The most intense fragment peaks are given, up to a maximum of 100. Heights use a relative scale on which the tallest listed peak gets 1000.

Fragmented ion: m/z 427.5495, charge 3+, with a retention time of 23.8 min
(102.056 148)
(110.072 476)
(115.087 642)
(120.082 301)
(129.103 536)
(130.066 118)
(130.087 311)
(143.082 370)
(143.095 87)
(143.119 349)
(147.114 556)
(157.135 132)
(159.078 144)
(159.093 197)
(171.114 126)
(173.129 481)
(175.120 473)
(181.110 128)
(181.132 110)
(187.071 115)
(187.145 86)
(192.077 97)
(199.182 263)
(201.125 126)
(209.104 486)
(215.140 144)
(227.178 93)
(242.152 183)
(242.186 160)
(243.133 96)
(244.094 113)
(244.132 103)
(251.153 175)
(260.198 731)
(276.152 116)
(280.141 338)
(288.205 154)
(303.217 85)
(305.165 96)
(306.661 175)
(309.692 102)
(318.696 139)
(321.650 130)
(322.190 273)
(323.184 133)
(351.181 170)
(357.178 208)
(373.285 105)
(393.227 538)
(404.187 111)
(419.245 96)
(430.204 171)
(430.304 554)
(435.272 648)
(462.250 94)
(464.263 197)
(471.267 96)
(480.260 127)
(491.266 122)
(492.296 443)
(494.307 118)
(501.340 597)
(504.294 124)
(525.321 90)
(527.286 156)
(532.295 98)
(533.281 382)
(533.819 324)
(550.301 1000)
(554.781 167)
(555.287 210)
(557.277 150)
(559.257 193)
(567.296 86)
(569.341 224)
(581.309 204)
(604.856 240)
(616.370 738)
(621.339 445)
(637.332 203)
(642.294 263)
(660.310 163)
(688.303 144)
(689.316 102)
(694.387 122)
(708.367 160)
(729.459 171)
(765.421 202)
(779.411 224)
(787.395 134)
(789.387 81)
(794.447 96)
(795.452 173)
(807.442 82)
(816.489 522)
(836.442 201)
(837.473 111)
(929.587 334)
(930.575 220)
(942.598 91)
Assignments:
- 175.120: y1
- 288.205: y2
- 435.272: y3
- 550.301: y4
- 621.339: y5
- 244.132: b2
- 430.204: b3
- 559.257: b4
- 660.310: b5
- 532.295: y4-H2O
- 533.281: y4-NH3
- 642.294: b5-H2O
- 321.650: b5-H2O^2
- 102.056: Imm-E
- 120.082: Imm-F
- 159.093: Imm-W
Peptide candidates:
  KDWETADFIR (0.99)
Elemental formula: C58H85N15O18
Matched intensity: 21%
Protein match: Cysteine--tRNA ligase (cysS, A0A8S0WEF5)
Protein positions: 470-479
Order not shown by the fragments: K1-D2
Probably co-isolated: AAAHLSLDAGILK (3+, m/z 427.25): b2 143.082, y1 147.114, y2 260.198, b4 351.181, y3 373.285, y4 430.304, b5 464.263, y5 501.340, y6 616.370, y7 729.459, b8 779.411, y8 816.489

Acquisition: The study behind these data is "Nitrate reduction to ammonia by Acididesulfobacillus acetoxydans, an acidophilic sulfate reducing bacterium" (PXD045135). The sample comes from Acididesulfobacillus acetoxydans. The enzyme used for digestion was trypsin. Tandem mass spectra were obtained on Orbitrap Exploris 480 by means of HCD fragmentation.